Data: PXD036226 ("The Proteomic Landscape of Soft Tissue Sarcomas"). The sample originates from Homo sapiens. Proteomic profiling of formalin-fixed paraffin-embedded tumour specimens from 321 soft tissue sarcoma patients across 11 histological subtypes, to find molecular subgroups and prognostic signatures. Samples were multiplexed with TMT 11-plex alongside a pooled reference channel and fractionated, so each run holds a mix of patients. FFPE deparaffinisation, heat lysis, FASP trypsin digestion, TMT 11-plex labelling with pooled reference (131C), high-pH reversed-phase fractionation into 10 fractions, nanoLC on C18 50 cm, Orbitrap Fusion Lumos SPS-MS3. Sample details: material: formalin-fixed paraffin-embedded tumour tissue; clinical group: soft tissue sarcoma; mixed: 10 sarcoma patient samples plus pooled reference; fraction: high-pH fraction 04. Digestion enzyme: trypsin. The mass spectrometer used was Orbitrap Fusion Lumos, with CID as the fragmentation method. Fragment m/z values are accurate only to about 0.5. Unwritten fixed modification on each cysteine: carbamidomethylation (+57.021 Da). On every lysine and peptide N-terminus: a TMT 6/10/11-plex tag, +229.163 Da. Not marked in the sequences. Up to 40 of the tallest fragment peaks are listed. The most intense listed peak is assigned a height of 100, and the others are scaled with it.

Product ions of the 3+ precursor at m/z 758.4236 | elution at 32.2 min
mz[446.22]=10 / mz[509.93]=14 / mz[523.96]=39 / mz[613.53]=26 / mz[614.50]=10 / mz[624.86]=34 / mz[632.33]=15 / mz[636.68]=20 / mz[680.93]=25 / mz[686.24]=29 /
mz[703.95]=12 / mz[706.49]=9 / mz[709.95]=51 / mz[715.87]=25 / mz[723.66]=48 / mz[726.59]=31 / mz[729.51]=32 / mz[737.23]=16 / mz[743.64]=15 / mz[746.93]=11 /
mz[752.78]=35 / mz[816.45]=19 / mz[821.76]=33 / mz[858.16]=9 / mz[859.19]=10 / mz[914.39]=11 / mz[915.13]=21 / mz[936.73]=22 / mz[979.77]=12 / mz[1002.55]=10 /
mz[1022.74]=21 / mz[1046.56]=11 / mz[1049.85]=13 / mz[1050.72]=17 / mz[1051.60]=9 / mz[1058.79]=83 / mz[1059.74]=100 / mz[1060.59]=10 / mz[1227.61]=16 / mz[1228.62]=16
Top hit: SEGEGKPQGEGKPASQ
Confidence: 80%
Alternative assignments: n/a
Observed mass: 2272.249 Da
Explained peaks:
b15^3	709.95
b6^2	523.96
parent-18^3	752.78
b12^3	624.86
y12^2	821.76
b10^2	729.51
b14^3	680.93
b12^2	936.73
b8^2	636.68
y6	816.45
y10	1227.61
b4	632.33
y14^2	914.39
b6	1046.56
y8	1002.55
b2	446.22